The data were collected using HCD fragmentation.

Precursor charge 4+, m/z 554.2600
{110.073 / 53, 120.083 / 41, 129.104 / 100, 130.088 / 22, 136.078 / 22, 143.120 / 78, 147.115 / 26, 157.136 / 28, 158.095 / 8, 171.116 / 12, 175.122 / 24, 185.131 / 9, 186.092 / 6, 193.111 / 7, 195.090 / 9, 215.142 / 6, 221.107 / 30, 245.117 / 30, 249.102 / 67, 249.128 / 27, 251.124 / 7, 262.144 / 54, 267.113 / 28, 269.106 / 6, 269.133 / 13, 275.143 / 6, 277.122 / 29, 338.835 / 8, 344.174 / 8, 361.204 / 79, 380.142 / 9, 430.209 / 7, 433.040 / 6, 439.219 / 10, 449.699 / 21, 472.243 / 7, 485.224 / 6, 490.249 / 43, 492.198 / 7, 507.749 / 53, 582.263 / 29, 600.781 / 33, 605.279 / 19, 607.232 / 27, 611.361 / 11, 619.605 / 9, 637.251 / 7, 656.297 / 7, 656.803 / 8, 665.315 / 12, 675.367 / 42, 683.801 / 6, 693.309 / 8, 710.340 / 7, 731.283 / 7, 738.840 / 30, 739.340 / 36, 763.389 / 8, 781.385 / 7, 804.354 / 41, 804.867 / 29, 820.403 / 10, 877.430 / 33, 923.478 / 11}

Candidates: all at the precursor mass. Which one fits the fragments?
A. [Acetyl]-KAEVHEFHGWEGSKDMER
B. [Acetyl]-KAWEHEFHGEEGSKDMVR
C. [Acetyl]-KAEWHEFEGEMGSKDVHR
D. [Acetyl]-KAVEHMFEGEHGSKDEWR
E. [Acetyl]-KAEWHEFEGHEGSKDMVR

Final answer: D, [Acetyl]-KAVEHMFEGEHGSKDEWR.

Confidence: 99%
Assignments: immonium H at 110.073; immonium F at 120.083; a1 at 143.120; y1-NH3 at 158.095; b1 at 171.116; y1 at 175.122; internal HG at 195.090; internal EH-H2O at 249.102; internal FE-CO at 249.128; internal EH at 267.113; internal FE at 277.122; b8³⁺ at 338.835; y2-NH3 at 344.174; y2 at 361.204; y7-H2O²⁺ at 430.209; y7²⁺ at 439.219; y3-H2O at 472.243; y3 at 490.249; b8²⁺ at 507.749; y14³⁺ at 582.263; b10²⁺ at 600.781; y4 at 605.279; y11-H2O²⁺ at 656.297; y11-H2O²⁺ 13C at 656.803; y12²⁺ at 738.840; y12²⁺ 13C at 739.340; y6 at 820.403; y7 at 877.430